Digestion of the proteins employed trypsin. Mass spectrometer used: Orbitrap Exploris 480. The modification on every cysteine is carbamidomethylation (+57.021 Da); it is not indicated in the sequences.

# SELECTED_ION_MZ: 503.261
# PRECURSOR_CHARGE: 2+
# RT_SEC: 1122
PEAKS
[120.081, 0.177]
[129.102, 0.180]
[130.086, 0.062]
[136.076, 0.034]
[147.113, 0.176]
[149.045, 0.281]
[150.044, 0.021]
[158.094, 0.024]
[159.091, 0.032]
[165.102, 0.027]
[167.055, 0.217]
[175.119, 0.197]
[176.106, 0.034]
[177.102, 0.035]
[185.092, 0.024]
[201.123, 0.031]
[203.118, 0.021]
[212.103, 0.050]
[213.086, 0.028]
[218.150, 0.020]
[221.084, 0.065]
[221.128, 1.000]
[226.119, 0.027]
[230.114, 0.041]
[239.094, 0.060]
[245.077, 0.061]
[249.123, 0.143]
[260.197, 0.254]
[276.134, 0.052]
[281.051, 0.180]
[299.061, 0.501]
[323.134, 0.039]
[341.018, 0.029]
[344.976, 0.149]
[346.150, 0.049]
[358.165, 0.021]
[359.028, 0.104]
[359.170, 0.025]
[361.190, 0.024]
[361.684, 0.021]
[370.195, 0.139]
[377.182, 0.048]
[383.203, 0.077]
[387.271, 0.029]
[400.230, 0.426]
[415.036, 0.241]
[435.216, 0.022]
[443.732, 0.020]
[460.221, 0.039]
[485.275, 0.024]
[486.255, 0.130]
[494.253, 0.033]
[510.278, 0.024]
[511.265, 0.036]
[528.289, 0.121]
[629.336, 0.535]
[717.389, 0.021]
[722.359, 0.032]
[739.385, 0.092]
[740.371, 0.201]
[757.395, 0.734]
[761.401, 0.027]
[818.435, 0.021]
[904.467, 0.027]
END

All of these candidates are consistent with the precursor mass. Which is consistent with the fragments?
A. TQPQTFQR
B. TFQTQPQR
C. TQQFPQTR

(B)
b and y ions matched to peaks: 3 for A, 8 for B and 3 for C.

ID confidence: confident
Peaks accounted for:
120.08  imm(F)
158.09  y1-NH3
175.12  y1
212.10  int QT-H2O
221.13  a2
226.12  int QP
230.11  int QT
249.12  b2
276.13  int FQ
359.17  b3-H2O
370.20  y6-H2O^2+
377.18  b3
383.20  y3-NH3
400.23  y3
443.73  y7-H2O^2+
460.22  b4-H2O
494.25  precursor-H2O^2+
510.28  y4-H2O
511.27  y4-NH3
528.29  y4
629.34  y5
739.39  y6-H2O
740.37  y6-NH3
757.40  y6
904.47  y7